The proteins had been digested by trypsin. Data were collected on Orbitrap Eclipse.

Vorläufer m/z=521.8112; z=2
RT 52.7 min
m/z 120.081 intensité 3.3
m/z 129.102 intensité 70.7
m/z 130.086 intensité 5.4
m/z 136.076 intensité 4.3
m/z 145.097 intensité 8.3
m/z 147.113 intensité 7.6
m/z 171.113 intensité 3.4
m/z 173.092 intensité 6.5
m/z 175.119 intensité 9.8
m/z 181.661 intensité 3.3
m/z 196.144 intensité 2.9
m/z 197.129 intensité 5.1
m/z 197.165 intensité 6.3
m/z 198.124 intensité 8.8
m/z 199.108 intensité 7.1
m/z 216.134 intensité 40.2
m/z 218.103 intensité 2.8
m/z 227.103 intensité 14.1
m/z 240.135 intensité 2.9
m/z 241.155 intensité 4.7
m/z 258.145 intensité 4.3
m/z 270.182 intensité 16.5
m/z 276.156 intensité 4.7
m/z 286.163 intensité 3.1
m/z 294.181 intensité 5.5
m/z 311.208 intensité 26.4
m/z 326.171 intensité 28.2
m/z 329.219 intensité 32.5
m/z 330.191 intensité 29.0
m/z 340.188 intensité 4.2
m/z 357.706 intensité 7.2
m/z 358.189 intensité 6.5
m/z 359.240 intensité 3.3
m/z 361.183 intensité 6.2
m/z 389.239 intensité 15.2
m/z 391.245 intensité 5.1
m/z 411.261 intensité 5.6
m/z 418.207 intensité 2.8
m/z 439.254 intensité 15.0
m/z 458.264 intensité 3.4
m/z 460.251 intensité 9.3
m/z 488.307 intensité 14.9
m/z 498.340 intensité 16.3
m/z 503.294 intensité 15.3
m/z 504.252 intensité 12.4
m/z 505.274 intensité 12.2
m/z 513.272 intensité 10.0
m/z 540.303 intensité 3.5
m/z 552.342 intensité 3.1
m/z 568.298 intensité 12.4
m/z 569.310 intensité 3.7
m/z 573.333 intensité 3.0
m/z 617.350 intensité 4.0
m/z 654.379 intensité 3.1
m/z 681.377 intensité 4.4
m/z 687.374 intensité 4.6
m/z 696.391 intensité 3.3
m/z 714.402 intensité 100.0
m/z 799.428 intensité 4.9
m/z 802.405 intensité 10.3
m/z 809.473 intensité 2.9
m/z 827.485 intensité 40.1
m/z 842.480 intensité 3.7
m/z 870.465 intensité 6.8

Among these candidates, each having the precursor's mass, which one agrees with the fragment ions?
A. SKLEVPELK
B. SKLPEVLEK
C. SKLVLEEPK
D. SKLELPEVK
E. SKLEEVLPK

B, i.e. SKLPEVLEK.

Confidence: 0.99
What each peak is: y1-H2O (129.10), y1-NH3 (130.09), y1 (147.11), b2-H2O (198.12), b2-NH3 (199.11), b2 (216.13), int PE (227.10), y2-H2O (258.15), y2 (276.16), b3-H2O (311.21), int PEV (326.17), b3 (329.22), int LPE (340.19), y6(2+) (357.71), y3 (389.24), int LPEV (439.25), y4 (488.31), int PEVLE (568.30), y5 (617.35), b6 (654.38), y6-H2O (696.39), y6 (714.40), y7-H2O (809.47), y7 (827.49)